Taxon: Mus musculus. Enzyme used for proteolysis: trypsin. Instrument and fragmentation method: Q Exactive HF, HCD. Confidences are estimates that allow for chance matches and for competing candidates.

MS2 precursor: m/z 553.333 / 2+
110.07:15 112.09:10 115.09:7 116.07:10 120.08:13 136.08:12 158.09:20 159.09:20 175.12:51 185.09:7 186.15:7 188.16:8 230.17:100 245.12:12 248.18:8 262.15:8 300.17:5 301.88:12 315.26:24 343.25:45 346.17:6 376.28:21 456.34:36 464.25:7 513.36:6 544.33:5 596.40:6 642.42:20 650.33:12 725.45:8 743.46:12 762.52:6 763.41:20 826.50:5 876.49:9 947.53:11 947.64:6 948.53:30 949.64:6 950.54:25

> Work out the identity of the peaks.
y1 +R (175.12) | y2 +S (262.15) | y4 +TT (464.25) | y5 +W (650.33) | y6 +L (763.41) | b1 +[+229.1629]-L (343.25) | b2 +L (456.34) | b3 +W (642.42) | b4 +T (743.46) | y1-NH3 (158.09) | y2-NH3 (245.12) | y3-NH3 (346.17) | b4-H2O (725.45) | b5-H2O (826.50) | a1 (315.26) | precursor-H2O++ (544.33) | int. LW (300.17) | imm. R-NH3 (112.09) | imm. W (159.09) | tag ion (230.17)

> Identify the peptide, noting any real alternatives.
  [+229.1629]-LLWTTSR 0.99

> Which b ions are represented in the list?
b1, b2, b3 and b4.

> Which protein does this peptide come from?
Junction plakoglobin (Jup, Q02257), residues 327 to 333; number of other genes with the same peptide: 1.

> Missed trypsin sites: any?
None.

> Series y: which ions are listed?
y1, y2, y4, y5 and y6.